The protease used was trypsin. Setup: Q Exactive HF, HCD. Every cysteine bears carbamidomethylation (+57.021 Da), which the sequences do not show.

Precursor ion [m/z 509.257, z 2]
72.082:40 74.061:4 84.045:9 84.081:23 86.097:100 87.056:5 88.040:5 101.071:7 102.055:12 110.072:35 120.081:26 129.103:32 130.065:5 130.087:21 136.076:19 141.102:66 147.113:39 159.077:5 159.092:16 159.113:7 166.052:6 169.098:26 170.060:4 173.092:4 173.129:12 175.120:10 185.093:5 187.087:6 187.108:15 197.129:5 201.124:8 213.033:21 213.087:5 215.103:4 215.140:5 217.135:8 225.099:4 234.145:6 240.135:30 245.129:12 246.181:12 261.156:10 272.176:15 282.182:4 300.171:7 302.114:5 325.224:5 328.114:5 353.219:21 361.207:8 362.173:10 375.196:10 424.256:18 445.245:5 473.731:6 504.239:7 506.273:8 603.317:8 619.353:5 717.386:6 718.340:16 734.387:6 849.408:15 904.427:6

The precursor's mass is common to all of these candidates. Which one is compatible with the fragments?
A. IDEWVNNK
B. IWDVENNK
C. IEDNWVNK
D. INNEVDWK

The answer is B. b and y ions matched: 4 for A, 8 for B, 3 for C and 2 for D.

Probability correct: 99%
Peak assignments:
mz,ion
147.113,y1
261.156,y2
375.196,y3
504.239,y4
603.317,y5
718.340,y6
904.427,y7
300.171,b2
129.103,y1-H2O
130.087,y1-NH3
272.176,a2
72.082,Imm-V
84.045,Imm-E-H2O
84.081,Imm-K-NH3
86.097,Imm-L/I
87.056,Imm-N
88.040,Imm-D
102.055,Imm-E
159.092,Imm-W